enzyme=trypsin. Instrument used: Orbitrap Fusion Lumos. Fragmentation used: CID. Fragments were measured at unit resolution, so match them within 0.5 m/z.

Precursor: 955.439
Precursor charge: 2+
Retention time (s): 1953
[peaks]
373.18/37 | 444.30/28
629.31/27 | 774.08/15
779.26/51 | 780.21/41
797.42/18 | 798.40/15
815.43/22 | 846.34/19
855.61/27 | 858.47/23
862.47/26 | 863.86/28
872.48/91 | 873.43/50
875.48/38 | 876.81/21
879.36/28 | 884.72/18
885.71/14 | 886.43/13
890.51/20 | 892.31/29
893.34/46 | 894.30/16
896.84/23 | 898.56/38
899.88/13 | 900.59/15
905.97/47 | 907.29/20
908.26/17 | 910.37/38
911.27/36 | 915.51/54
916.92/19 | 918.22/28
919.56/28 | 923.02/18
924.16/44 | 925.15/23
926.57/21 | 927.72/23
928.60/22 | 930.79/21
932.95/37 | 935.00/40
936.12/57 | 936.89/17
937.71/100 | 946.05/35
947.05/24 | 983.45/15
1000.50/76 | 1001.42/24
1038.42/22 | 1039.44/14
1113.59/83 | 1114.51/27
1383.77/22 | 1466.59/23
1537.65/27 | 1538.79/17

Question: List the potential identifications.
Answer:
* EAYM[Dioxidation]GNVLQGGEGQAPTR (strong)

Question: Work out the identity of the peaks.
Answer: {"y3": 373.18, "y4": 444.30, "y6": 629.31, "y15++": 774.08, "b7-H2O": 779.26, "b7 or y8-H2O": 797.42, "y8": 815.43, "y16++": 855.61, "y9": 872.48, "y9 iso1": 873.43, "b8-H2O": 892.31, "b8-NH3": 893.34, "b8-NH3 iso1": 894.30, "b8": 910.37, "y10-NH3": 983.45, "y10": 1000.50, "y10 iso1": 1001.42, "b9": 1038.42, "b9 iso1": 1039.44, "y11": 1113.59, "y11 iso1": 1114.51, "y14": 1383.77, "b14": 1466.59, "b15": 1537.65, "b15 iso1": 1538.79}